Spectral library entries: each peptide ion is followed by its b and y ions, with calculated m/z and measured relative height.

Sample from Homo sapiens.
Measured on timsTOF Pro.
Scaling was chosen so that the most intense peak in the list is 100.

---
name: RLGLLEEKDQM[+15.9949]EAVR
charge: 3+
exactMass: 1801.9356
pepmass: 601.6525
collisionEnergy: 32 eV
peaks:
  270.192: 100  # b2+
  274.187: 38  # y2+
  345.224: 43  # y3+
  440.298: 92  # b4+
  470.285: 45  # b8++
  474.267: 39  # y4+
  496.745: 38  # y8++
  527.798: 45  # b9++
  553.382: 38  # b5+
  561.266: 42  # y9++
  591.828: 40  # b10++
  621.302: 67  # y5+
  665.345: 19  # b11++
  682.425: 43  # b6+
  749.361: 15  # y6+
  765.385: 15  # b13++
  767.383: 52  # y13++
  811.467: 37  # b7+
  864.388: 17  # y7+
  939.562: 9  # b8+
  992.483: 35  # y8+
  1054.589: 18  # b9+
  1250.568: 8  # y10+
  1363.652: 23  # y11+

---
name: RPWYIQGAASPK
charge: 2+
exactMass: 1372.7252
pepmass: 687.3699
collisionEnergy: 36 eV
peaks:
  244.166: 100  # y2+
  331.198: 51  # y3+
  402.235: 30  # y4+
  440.240: 17  # b3+
  530.293: 36  # y6+
  603.304: 83  # b4+
  658.352: 33  # y7+
  716.388: 74  # b5+
  771.436: 54  # y8+
  844.446: 38  # b6+
  901.468: 59  # b7+
  972.505: 17  # b8+
  1043.542: 43  # b9+
  1120.579: 35  # y10+
  1130.574: 98  # b10+
  1217.631: 18  # y11+

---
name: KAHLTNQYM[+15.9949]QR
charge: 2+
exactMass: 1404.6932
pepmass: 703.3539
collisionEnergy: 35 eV
peaks:
  337.198: 89  # b3+
  450.282: 12  # b4+
  551.330: 100  # b5+
  613.276: 46  # y4+
  665.373: 42  # b6+
  956.425: 48  # y7+
  1069.510: 28  # y8+

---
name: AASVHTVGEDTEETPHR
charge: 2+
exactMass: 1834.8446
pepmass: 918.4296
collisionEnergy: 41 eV
peaks:
  230.114: 88  # b3+
  312.178: 100  # y2+
  409.231: 52  # y3+
  466.241: 70  # b5+
  510.278: 75  # y4+
  567.289: 41  # b6+
  639.321: 45  # y5+
  666.357: 54  # b7+
  723.378: 20  # b8+
  768.363: 20  # y6+
  852.421: 63  # b9+
  869.411: 34  # y7+
  967.448: 8  # b10+
  984.438: 33  # y8+
  1068.496: 41  # b11+
  1113.481: 80  # y9+
  1170.502: 18  # y10+
  1269.571: 35  # y11+
  1370.618: 85  # y12+
  1507.677: 9  # y13+

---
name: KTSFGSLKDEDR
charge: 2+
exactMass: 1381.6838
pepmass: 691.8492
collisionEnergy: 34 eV
peaks:
  290.146: 100  # y2+
  419.188: 80  # y3+
  534.215: 87  # y4+
  662.310: 10  # y5+
  721.388: 71  # b7+
  775.394: 70  # y6+
  849.483: 39  # b8+
  862.427: 49  # y7+
  919.448: 10  # y8+
  1066.516: 41  # y9+
  1093.552: 42  # b10+
  1153.548: 23  # y10+
  1208.579: 42  # b11+
  1254.596: 25  # y11+

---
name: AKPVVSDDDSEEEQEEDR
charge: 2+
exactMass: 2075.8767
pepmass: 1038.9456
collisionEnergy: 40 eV
peaks:
  396.261: 60  # b4+
  495.329: 100  # b5+
  548.231: 48  # y4+
  676.290: 51  # y5+
  697.388: 49  # b7+
  805.332: 89  # y6+
  812.415: 61  # b8+
  927.442: 35  # b9+
  934.375: 48  # y7+
  1014.474: 51  # b10+
  1063.417: 69  # y8+
  1150.449: 11  # y9+
  1272.559: 54  # b12+
  1380.503: 11  # y11+
  1495.530: 41  # y12+
  1529.660: 25  # b14+
  1582.562: 56  # y13+